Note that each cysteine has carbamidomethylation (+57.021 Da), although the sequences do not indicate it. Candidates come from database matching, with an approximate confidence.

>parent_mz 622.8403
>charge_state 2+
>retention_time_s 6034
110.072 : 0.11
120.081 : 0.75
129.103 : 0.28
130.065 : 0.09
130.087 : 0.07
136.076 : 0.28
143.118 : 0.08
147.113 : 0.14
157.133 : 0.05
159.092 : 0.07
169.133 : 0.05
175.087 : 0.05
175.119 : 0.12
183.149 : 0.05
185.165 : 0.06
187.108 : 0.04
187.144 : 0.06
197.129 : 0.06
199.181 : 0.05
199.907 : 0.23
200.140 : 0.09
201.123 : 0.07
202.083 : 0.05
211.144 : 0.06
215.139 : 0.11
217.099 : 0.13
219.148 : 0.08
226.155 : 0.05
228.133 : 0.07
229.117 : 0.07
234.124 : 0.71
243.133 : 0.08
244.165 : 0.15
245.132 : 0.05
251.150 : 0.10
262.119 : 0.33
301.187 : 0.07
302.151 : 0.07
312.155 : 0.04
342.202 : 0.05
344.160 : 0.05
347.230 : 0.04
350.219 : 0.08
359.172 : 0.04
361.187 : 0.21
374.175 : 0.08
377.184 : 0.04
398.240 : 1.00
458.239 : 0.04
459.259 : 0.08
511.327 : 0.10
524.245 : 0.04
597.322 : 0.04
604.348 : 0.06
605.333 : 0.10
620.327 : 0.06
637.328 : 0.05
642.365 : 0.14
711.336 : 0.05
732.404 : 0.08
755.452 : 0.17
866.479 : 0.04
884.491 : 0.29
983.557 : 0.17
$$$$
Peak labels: 147.113 is y1, 244.165 is y2, 301.187 is y3, 398.240 is y4, 511.327 is y5, 642.365 is y6, 755.452 is y7, 884.491 is y8, 983.557 is y9, 262.119 is b2, 361.187 is b3, 129.103 is y1-H2O, 130.087 is y1-NH3, 226.155 is y2-H2O, 866.479 is y8-H2O, 344.160 is b3-NH3, 234.124 is a2, 183.149 is int. IP-CO, 201.123 is int. VE-CO, 211.144 is int. IP, 215.139 is int. EI-CO, 229.117 is int. VE, 243.133 is int. EI, 245.132 is int. IM, 342.202 is int. VEI, 374.175 is int. EIM, 120.081 is imm F
Peptide call: NFVEIMIPGPK
Confidence: 99%
Molecular formula: C58H93N13O15S
Intensity explained: 66%
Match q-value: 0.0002
Protein match: MADF domain-containing protein (GEV33_011004, A0A8J6HCC8)

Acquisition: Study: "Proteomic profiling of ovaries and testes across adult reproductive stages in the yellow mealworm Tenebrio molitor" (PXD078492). Species: Tenebrio molitor. Gonad proteins digested to peptides; EASY-nLC 1200 with C18 trap and 15 cm analytical column, 120-min gradient, Q Exactive HF, data-dependent acquisition. Sample conditions: material: ovary; time: 1 days post-eclosion. Protease used: trypsin. Fragmentation: HCD; instrument: Q Exactive HF.